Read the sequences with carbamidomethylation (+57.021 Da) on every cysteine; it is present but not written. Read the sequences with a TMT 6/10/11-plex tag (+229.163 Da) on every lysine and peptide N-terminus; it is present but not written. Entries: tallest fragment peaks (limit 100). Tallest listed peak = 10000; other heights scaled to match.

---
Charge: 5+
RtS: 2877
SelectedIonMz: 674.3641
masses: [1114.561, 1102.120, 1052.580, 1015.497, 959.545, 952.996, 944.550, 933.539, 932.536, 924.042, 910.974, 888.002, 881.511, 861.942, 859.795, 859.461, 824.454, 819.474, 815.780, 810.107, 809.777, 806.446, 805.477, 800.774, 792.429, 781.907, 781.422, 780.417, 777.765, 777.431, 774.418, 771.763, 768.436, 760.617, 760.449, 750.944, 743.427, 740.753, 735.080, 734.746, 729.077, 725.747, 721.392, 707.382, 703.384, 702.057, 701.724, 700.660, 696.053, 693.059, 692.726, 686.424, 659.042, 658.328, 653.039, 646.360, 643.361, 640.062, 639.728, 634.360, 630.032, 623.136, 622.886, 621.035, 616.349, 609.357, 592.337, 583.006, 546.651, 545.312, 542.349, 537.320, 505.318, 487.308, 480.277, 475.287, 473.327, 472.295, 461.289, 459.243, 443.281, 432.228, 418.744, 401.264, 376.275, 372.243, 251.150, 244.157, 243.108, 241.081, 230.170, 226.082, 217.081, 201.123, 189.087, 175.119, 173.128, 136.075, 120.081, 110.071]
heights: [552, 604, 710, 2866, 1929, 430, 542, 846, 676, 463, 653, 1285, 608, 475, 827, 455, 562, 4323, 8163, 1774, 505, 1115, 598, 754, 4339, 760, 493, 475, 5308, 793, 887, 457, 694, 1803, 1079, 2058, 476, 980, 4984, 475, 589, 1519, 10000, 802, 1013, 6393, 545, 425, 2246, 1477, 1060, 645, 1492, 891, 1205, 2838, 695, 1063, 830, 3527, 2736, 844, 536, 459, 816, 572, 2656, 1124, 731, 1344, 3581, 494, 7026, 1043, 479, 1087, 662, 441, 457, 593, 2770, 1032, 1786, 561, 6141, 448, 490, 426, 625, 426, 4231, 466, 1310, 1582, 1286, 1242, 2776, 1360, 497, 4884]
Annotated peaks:
y1 376.28
y2 505.32
y3 634.36
y4 721.39
y5 792.43
b2 372.24
b3 443.28
b4 542.35
b9^2 686.42
b10^2 750.94
b11^2 819.47
b11^3 546.65
b12^2 888.00
b12^3 592.34
b13^2 944.55
b13^3 630.03
b14^3 659.04
b15^2 1052.58
b15^3 702.06
b16^2 1102.12
b16^3 735.08
b17^3 777.77
b18^3 815.78
b19^3 859.46
y2-H2O 487.31
y2-H2O^2 244.16
y3-H2O 616.35
y4-H2O 703.38
y5-H2O 774.42
internal LS-CO 173.13
internal SE-CO 189.09
internal LS 201.12
internal SE 217.08
internal QN 243.11
internal HL 251.15
internal PVEFKE 959.55
H immonium 110.07
F immonium 120.08
tag ion 230.17
b19^3+i 859.80
Peptide call: AAAVPVEFKEHHLSEVQNMASEEK (99%)
Modifications: only the fixed ones
Precursor mass error: -0.3 ppm
Bond coverage: 18 of 23
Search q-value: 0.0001
Species: Mus musculus
Neutral mass: 3366.784 Da

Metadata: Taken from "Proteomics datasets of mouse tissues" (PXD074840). The analysed material came from Mus musculus. Sample conditions: strain: C57BL/6N; sex: male and female mixed in TMT set. Cleavage enzyme: trypsin. Fragment spectra were generated by HCD and measured on Orbitrap Exploris 240.